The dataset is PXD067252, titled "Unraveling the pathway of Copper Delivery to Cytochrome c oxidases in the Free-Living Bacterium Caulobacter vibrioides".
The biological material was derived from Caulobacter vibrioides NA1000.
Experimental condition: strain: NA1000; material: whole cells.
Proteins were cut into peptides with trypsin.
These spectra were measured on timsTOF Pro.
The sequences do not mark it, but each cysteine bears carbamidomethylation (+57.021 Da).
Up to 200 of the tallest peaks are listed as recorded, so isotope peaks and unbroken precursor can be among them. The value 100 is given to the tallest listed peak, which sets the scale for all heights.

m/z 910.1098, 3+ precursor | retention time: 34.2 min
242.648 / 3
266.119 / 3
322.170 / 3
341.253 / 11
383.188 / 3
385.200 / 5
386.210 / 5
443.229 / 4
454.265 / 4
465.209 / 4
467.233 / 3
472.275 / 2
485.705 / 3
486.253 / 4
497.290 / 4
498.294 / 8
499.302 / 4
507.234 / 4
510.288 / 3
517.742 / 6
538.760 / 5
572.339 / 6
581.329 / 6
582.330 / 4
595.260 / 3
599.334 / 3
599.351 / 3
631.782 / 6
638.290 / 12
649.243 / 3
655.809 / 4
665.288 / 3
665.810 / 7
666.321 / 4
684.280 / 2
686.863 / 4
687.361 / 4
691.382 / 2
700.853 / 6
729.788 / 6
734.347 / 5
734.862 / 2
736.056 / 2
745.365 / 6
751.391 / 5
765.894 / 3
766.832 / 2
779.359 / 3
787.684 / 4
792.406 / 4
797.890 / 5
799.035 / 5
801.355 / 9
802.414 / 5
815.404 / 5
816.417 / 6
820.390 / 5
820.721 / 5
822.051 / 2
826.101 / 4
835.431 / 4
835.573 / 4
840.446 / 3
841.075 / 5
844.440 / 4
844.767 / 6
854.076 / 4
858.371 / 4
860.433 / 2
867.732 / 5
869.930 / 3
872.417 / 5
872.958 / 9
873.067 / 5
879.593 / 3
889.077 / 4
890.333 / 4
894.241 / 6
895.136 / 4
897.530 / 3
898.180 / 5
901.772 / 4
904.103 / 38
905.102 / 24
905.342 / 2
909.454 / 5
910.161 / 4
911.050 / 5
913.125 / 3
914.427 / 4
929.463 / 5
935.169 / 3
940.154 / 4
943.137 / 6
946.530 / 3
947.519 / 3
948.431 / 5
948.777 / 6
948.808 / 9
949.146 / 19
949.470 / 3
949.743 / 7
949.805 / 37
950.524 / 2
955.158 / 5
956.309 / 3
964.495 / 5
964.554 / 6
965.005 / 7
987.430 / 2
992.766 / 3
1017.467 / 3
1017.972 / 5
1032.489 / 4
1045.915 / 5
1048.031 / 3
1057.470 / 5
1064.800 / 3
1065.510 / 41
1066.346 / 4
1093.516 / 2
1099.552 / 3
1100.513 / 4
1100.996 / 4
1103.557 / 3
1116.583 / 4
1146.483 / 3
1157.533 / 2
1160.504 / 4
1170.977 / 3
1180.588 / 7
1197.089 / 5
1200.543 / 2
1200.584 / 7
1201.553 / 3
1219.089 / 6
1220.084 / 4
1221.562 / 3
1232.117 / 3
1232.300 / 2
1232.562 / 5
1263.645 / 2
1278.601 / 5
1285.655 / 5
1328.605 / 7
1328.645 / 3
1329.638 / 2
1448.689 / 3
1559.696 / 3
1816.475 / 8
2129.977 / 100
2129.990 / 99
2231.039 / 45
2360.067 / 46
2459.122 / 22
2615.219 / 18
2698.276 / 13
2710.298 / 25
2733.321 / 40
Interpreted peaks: 2129.977 = y18+, 2360.067 = y20+, 2231.039 = y19+, 1065.510 = y18++, 904.103 = precursor-H2O+++, 2459.122 = y21+, 2615.219 = y23+, 638.290 = y5+, 801.355 = y6+, 498.294 = b5+, 965.005 = b18++ isotope, 1200.584 = y10+, 1328.605 = y11+, 581.329 = b6-H2O+, 700.853 = b13++, 820.390 = y21+++, 872.417 = y23+++, 948.431 = y16++, 964.495 = b18++, 815.404 = b15++, 820.721 = y21+++ isotope, 465.209 = int(ETPH), 1116.583 = b11-H2O+, 655.809 = y11-H2O++, 499.302 = b5+ isotope, 582.330 = b6-H2O+ isotope, 599.334 = b6+, 1221.562 = y21-NH3++, 467.233 = y3+, 946.530 = b9+, 1263.645 = b12+
Ranking:
* IGVVETPHLGMEHQTINAYGNEYR (90%)
Modified residues: none; Molecular formula: C119H182N34O38S; Calculated mass: 2727.3075 Da; Explained intensity: 37%; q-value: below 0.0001; Source protein: Aminopeptidase N (CCNA_02281, A0A0H3C9F4); Location: 300-323; Observed mass: 2727.308 Da; Order taken from the database: G2-V3, P7-H8, G10-E12, I16-A18, G20-N21, E22-R24